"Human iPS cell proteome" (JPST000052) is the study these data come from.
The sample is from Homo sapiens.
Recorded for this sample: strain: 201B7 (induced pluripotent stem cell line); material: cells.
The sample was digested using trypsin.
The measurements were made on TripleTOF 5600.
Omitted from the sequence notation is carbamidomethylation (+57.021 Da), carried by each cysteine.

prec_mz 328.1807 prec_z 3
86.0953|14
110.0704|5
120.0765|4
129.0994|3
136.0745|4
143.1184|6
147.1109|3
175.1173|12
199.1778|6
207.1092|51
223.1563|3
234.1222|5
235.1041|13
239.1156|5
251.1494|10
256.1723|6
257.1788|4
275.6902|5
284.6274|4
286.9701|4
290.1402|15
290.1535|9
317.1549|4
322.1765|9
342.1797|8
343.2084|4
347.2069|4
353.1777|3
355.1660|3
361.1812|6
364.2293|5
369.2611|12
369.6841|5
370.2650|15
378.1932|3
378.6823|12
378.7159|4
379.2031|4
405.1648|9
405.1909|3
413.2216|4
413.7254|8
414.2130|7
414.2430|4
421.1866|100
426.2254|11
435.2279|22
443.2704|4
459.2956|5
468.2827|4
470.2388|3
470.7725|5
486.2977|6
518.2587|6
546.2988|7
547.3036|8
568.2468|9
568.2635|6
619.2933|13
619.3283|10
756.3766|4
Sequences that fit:
1. LIHTLDDR | 99%
Modified residues: none; Elemental formula: C42H71N13O14; Precursor error: -4.1 ppm; Backbone bonds with an ion: 7 of 7; Protein: Serrate RNA effector molecule homolog (SRRT, Q9BXP5); Organism: Homo sapiens; Observed mass: 981.520 Da; Stretches of unproven order: none
Explained peaks: 86.0953 [imm(L/I)], 110.0704 [imm(H)], 175.1173 [y1], 199.1778 [a2], 290.1402 [y2], 322.1765 [parent-18(3+)], 347.2069 [b6(2+)], 364.2293 [b3], 369.6841 [y6-18(2+)], 378.6823 [y6(2+)], 405.1648 [y3], 426.2254 [y7-18(2+)], 435.2279 [y7(2+)], 518.2587 [y4], 619.2933 [y5], 756.3766 [y6]